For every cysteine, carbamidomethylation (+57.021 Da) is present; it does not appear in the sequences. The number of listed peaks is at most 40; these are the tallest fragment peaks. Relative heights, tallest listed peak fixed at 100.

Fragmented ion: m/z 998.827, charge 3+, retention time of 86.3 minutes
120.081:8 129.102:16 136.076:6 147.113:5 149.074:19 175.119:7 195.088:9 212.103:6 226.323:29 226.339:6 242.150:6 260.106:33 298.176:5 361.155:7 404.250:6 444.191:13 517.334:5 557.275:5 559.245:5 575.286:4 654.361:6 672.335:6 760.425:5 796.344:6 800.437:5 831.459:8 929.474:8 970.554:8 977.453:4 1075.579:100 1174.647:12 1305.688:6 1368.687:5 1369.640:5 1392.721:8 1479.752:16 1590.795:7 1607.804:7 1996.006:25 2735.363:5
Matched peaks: 1075.579 y9, 260.106 b2, 1479.752 y13, 129.102 y1-18, 444.191 b4-18, 1174.647 y10, 1392.721 y12, 120.081 immonium F, 831.459 y7, 1590.795 y14-17, 1607.804 y14, 361.155 b3, 672.335 PFANEL internal, 404.250 y3, 1305.688 y11, 242.150 IQ internal, 517.334 y4, 1369.640 b12-18, 2735.363 y24, 760.425 y6, 147.113 y1, 557.275 b5-18, 575.286 b5
Top candidate: MQTTIQDNVENLQSSMVPFANELKEK (high)
Modifications: none | Theoretical neutral mass: 2993.4474 Da | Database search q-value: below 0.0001 | Source protein: Apolipoprotein A-IV (Apoa4, P02651) | Measured neutral mass: 2993.459 Da

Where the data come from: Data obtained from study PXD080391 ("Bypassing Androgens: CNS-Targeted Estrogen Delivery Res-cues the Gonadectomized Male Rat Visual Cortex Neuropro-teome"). The specimen is from Rattus norvegicus. Visual cortex homogenized in 8 M urea, reduced, alkylated, trypsin digested, C18 cleanup; nanoLC on PepMap Neo C18 with Orbitrap Exploris 480, positive mode, DDA (90 min gradient) and DIA (60 min, variable 8 m/z windows). Sample conditions: strain: Brown Norway; material: visual cortex; treatment: orchiectomy. The proteins were cleaved with trypsin. Mass spectrometer used: Orbitrap Exploris 480.